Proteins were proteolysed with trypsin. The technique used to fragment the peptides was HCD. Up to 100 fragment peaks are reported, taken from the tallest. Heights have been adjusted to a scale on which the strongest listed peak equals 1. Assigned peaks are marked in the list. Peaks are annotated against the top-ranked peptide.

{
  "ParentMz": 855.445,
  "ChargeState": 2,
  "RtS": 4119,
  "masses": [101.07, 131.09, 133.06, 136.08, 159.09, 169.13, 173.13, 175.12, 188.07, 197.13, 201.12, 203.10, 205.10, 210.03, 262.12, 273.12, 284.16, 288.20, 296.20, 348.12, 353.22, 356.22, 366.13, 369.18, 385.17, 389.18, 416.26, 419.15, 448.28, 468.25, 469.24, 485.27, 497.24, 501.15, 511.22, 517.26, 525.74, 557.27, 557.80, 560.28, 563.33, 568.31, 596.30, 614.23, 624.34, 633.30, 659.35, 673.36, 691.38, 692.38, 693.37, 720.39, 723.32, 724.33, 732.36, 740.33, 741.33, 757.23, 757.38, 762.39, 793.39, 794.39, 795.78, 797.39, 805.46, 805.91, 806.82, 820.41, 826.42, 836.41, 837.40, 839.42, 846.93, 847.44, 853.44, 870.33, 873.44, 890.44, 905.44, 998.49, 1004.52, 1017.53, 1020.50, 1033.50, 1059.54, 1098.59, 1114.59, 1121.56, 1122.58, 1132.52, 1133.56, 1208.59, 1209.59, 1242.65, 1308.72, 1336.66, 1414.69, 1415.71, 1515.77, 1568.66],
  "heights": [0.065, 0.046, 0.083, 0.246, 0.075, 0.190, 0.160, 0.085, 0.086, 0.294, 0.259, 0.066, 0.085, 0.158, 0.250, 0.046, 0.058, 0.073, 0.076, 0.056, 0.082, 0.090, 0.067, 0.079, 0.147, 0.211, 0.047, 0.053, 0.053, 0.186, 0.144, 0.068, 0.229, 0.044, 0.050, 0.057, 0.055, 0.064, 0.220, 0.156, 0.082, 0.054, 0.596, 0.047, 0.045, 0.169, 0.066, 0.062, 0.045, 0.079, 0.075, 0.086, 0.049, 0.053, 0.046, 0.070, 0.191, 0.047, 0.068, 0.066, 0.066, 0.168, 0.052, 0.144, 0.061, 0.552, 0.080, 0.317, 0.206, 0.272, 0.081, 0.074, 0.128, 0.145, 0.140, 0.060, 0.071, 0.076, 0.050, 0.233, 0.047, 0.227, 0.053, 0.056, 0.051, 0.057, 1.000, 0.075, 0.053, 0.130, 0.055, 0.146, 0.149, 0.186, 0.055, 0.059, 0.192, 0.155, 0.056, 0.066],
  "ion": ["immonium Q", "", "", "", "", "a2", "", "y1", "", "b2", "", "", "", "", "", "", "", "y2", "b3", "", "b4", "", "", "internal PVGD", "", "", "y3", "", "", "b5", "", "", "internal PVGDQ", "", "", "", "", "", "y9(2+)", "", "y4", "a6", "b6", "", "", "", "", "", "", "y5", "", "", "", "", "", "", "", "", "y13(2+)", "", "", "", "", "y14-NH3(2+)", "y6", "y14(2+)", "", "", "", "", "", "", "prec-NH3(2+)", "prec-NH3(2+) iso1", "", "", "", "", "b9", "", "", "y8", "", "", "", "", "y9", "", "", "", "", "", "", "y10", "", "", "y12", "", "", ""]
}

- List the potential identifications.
  VPVGDQPPDIEFQIR, probability 0.99

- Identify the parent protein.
  Dynamin-1 (Dnm1, P21575), residues 143 to 157.